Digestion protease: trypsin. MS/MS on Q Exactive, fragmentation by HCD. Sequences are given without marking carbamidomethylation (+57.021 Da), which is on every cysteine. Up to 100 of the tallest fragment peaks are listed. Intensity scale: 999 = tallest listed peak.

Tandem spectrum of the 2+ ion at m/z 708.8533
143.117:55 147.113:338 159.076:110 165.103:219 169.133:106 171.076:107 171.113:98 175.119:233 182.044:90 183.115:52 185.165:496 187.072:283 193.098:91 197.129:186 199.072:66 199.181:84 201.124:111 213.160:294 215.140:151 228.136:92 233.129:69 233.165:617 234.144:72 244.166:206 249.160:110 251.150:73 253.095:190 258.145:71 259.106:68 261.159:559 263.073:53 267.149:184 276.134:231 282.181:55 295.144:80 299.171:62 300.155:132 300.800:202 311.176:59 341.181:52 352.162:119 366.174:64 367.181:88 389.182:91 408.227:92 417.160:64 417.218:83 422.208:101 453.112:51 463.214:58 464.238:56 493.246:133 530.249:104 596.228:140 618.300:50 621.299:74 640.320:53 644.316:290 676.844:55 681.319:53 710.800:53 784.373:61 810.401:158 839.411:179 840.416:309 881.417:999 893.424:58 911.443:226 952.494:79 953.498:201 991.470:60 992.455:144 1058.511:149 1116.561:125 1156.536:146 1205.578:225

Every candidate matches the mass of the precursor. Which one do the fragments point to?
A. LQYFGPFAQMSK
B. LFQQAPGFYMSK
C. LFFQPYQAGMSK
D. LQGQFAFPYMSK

Candidate C. Per candidate, the matched b and y ions number 3 for A, 4 for B, 10 for C and 4 for D.

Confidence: 99%
Peak identities:
  147.113 y1
  233.165 a2
  234.144 y2
  261.159 b2
  389.182 internal QPY
  408.227 b3
  422.208 y4
  493.246 y5
  621.299 y6
  784.373 y7
  881.417 y8
  991.470 y9-18
  992.455 y9-17
  1156.536 y10